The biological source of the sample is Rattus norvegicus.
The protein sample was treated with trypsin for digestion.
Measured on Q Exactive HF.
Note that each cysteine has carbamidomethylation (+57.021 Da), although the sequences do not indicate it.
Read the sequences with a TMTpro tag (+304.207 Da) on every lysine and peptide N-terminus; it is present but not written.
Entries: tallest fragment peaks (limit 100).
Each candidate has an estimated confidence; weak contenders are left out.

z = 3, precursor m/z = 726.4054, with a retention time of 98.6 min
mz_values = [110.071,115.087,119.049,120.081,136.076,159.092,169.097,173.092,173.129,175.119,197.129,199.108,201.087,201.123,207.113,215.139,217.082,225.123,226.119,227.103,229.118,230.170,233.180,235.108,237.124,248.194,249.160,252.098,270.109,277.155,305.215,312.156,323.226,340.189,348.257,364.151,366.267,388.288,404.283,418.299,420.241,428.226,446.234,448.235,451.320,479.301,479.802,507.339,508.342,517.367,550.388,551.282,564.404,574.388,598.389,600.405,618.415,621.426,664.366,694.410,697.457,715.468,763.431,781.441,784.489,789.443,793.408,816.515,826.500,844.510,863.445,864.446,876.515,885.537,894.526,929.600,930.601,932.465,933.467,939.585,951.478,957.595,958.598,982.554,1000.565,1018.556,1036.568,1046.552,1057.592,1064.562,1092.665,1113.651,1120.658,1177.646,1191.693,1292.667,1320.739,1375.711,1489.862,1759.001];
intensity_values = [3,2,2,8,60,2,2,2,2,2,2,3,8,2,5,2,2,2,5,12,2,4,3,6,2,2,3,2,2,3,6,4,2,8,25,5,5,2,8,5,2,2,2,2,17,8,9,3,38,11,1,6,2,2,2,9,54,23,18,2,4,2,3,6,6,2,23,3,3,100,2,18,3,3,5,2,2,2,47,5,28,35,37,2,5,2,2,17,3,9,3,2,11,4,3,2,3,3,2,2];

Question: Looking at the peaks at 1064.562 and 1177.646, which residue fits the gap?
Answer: The gap amounts to 113.084; the matching residue is leucine or isoleucine (L/I) at residue mass 113.084.

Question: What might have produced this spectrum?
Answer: DMLEASILDTYLGK
Conf.: 99%

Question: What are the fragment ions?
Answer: {"136.076": "Imm-Y", "933.467": "b6-H2O", "508.342": "y2", "951.478": "b6", "621.426": "y3", "793.408": "b4", "864.446": "b5", "664.366": "b3", "451.320": "y1", "1046.552": "b7-H2O", "1064.562": "b7", "551.282": "b2", "784.489": "y4", "305.215": "intact tag", "1000.565": "y6", "1177.646": "b8", "885.537": "y5", "1375.711": "b10-H2O", "420.241": "b1", "1113.651": "y7", "1292.667": "b9", "1036.568": "a7", "982.554": "y6-H2O"}

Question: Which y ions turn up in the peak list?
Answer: y1, y2, y3, y4, y5, y6 and y7.

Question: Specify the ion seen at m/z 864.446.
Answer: The ion at m/z 864.446 is b5, corresponding to the first 5 residues (DMLEA), charge 1+.

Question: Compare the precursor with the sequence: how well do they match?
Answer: The calculated m/z is 726.4055, so the error is -0.1 ppm.